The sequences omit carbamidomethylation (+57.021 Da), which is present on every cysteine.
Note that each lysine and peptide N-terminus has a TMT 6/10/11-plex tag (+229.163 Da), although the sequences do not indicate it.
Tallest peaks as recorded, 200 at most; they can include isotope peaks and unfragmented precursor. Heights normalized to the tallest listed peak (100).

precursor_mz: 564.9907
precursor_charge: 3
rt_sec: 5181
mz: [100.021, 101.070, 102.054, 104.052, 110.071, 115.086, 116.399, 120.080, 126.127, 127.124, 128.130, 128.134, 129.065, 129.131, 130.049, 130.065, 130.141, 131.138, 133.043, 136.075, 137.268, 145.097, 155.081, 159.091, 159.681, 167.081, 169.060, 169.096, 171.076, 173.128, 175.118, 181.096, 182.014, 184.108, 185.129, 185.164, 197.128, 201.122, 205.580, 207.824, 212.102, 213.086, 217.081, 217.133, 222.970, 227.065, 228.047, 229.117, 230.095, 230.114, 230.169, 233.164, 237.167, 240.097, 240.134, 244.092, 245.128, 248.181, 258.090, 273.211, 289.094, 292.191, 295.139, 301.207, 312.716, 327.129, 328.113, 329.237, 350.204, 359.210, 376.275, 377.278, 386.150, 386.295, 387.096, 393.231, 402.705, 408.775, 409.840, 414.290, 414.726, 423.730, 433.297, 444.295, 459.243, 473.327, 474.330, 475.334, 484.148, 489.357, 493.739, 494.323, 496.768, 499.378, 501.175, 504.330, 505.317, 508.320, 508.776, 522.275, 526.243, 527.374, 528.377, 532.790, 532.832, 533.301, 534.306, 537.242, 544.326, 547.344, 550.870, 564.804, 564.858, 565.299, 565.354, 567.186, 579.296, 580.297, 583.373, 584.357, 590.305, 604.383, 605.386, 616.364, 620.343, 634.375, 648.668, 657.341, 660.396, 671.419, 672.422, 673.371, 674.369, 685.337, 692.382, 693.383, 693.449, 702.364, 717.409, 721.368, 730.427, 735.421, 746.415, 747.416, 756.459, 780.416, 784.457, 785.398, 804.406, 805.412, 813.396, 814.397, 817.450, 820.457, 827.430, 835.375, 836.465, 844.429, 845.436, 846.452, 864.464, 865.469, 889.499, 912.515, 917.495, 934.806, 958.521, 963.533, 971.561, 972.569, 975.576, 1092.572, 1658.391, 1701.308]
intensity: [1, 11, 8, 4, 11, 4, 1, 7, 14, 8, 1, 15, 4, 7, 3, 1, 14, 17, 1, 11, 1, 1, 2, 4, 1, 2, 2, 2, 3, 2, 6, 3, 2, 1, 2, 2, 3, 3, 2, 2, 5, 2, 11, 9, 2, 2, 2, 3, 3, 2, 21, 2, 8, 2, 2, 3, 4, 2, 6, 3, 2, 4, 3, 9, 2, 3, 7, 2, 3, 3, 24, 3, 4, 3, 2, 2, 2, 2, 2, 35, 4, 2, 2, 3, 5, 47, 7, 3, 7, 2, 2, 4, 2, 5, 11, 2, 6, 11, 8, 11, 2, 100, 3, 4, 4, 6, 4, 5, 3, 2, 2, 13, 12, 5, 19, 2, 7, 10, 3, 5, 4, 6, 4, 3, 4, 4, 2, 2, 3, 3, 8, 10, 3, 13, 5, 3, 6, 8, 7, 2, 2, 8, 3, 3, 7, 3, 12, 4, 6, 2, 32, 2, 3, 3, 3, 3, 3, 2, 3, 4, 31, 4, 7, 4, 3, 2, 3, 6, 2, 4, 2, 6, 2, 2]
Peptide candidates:
* FLGSTEVEQPK, almost certain, 99%
Modifications: only the fixed ones
Molecular formula: C71[13C]8H127N15[15N]2O23
Share of listed intensity explained: 29%
Protein: PID domain-containing protein (GULP1, A0ABI7YM80)
Observed mass: 1691.950 Da
Residues whose order the peaks leave open: F1-G3
Assignments:
y1 376.275
y2 473.327
y2++ 237.167
y4 730.427
b3 547.344
b4 634.375
b5 735.421
b6 864.464
b7 963.533
b8 1092.572
y3-H2O 583.373
y3-NH3 584.357
b4-H2O 616.364
b5-H2O 717.409
b6-H2O 846.452
a6 836.465
imm(Q) 101.070
imm(E) 102.054
imm(F) 120.080
cleaved tag 230.169
tag reporter 126.127
tag reporter 127.124
tag reporter 128.130
tag reporter 128.134
tag reporter 129.131
tag reporter 130.141
tag reporter 131.138
y1 M+1 377.278
y2 M+1 474.330
y2 M+2 475.334
b6 M+1 865.469

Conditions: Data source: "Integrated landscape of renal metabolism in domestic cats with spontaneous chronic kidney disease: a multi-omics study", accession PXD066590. The analysed material came from Felis catus. The sample: material: kidney cortex. Digestion was done with trypsin. The experiment used Orbitrap Fusion Lumos as its mass spectrometer.